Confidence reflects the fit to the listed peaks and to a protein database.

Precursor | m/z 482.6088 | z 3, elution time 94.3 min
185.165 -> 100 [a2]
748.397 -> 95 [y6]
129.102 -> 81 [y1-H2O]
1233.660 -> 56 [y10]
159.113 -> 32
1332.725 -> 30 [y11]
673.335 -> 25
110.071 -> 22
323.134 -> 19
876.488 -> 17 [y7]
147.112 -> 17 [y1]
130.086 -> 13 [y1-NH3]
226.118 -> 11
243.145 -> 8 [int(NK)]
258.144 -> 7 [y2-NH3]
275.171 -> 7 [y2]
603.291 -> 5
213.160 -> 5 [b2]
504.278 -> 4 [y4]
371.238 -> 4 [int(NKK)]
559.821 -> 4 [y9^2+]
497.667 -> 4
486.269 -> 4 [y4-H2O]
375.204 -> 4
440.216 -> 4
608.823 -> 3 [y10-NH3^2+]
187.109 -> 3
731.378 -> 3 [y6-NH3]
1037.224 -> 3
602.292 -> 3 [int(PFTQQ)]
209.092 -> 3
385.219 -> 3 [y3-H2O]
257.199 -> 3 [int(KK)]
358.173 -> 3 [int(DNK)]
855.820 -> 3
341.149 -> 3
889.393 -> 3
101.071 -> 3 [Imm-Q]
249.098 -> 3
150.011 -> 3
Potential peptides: {"LVDNKKPFTQQK": "very strong"}
Intensity explained: 76% | Backbone bonds with an ion: 8 of 11 | Measured neutral mass: 1444.805 Da | Order not shown by the fragments: N4-K5, P7-F8, T9-Q10

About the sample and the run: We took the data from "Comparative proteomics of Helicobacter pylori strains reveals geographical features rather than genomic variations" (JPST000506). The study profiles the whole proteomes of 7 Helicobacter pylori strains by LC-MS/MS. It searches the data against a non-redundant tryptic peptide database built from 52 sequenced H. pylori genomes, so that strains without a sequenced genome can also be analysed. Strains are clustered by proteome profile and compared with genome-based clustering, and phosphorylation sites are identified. The sample: organism: Helicobacter pylori. Proteins were digested with trypsin.